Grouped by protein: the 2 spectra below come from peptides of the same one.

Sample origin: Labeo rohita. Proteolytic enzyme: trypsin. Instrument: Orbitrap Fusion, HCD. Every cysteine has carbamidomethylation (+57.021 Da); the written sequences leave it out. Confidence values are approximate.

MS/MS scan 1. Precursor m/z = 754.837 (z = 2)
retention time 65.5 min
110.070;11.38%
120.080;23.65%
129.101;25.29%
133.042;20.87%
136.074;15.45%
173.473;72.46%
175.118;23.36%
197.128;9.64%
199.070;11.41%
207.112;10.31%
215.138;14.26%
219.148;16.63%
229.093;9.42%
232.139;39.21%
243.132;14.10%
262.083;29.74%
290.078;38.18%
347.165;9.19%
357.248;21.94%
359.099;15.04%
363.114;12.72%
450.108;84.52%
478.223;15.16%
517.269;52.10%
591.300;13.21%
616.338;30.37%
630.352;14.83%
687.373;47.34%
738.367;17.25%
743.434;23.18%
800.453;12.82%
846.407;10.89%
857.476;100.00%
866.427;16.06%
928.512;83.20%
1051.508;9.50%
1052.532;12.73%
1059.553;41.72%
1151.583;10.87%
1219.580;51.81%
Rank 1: CECMAGLAVGLDGR (99%)
Assigned peaks:
- y9, 857.476
- b3, 450.108
- y10, 928.512
- y5, 517.269
- y12, 1219.580
- y7, 687.373
- y11, 1059.553
- y2, 232.139
- b2, 290.078
- y6, 616.338
- a2, 262.083
- y1, 175.118
- a1, 133.042
- y8, 800.453
- CMA internal, 363.114
- y3, 347.165

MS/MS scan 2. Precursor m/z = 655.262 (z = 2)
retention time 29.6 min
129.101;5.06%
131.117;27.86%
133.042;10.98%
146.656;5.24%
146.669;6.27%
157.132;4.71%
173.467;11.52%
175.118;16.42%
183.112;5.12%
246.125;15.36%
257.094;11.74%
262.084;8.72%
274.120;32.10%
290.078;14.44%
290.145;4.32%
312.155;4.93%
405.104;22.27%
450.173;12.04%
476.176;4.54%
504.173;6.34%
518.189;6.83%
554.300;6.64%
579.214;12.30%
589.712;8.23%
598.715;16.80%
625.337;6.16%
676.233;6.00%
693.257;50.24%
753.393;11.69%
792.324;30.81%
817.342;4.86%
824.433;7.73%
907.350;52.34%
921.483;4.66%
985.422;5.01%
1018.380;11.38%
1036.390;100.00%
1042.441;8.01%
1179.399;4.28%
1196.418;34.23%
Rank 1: ICEDVNECDR (99%)
Assigned peaks:
- y8, 1036.390
- y7, 907.350
- y5, 693.257
- y9, 1196.418
- b2, 274.120
- y6, 792.324
- CED internal, 405.104
- y9++, 598.715
- y1, 175.118
- a2, 246.125
- CE internal, 290.078
- y4, 579.214
- y3, 450.173
- y8-H2O, 1018.380
- immonium C(cam), 133.042
- CE-CO internal, 262.084
- y9-H2O++, 589.712
- b4, 518.189
- CEDV internal, 504.173
- y5-NH3, 676.233
- y2, 290.145
- y9-NH3, 1179.399

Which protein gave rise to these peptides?
Fibrillin-1 (ROHU_027527, A0A498M6Z5).